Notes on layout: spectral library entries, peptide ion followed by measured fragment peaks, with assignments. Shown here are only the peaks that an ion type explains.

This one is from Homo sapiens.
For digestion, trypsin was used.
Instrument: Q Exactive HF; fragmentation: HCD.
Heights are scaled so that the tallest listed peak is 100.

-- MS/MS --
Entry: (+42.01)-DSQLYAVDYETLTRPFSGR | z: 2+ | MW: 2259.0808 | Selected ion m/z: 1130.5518
# M/Z | RelativeIntensity | assignment
120.08 | 5 | immonium F
136.08 | 8 | immonium Y
175.12 | 9 | y1
216.10 | 4 | int. SQ
227.07 | 3 | b2-H2O
332.16 | 4 | int. PFS
348.19 | 3 | int. LYA
355.12 | 12 | b3-H2O
373.14 | 22 | b3
468.21 | 4 | b4-H2O
486.22 | 16 | b4
517.79 | 8 | y9++
563.29 | 20 | y5
649.28 | 9 | b5
663.84 | 100 | y11++
720.32 | 7 | b6
803.42 | 4 | y7-NH3
806.41 | 3 | y14++
819.40 | 4 | b7
887.94 | 3 | y15++
944.49 | 4 | y16++
1017.54 | 4 | y9-NH3
1034.58 | 4 | y9
1043.52 | 4 | y18-NH3++
1052.03 | 50 | y18++
1121.55 | 24 | precursor-H2O++
1309.66 | 3 | y11-NH3
1326.68 | 5 | y11
1424.69 | 8 | y12-NH3
1441.71 | 4 | y12
1523.75 | 5 | y13-NH3
1594.80 | 6 | y14-NH3
1697.81 | 3 | b14
1757.87 | 5 | y15-NH3
Assignment confidence: 90%

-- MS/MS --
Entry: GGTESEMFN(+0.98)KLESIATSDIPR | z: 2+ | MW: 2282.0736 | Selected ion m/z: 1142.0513
# M/Z | RelativeIntensity | assignment
120.08 | 23 | immonium F
173.13 | 17 | int. SI-CO
175.12 | 55 | y1
201.12 | 22 | int. SI
211.14 | 18 | int. IP
216.10 | 19 | b3
255.15 | 18 | y2-NH3
272.17 | 76 | y2
327.13 | 17 | b4-H2O
385.26 | 100 | y3
587.32 | 24 | y5
674.24 | 17 | b7-H2O
688.37 | 27 | y6
759.40 | 62 | y7
872.49 | 22 | y8
959.52 | 60 | y9
969.99 | 23 | y17++
1088.56 | 69 | y10
1089.56 | 72 | y10 isotope
1133.06 | 45 | precursor-H2O++
1133.55 | 69 | precursor-NH3++
1177.53 | 19 | b11-H2O
1201.64 | 66 | y11
1202.65 | 89 | y11 isotope
1324.58 | 17 | b12
1329.74 | 28 | y12
1330.74 | 42 | y12 isotope
1444.79 | 63 | y13
1591.85 | 50 | y14
1722.87 | 22 | y15
1898.87 | 18 | b18
Assignment confidence: 95%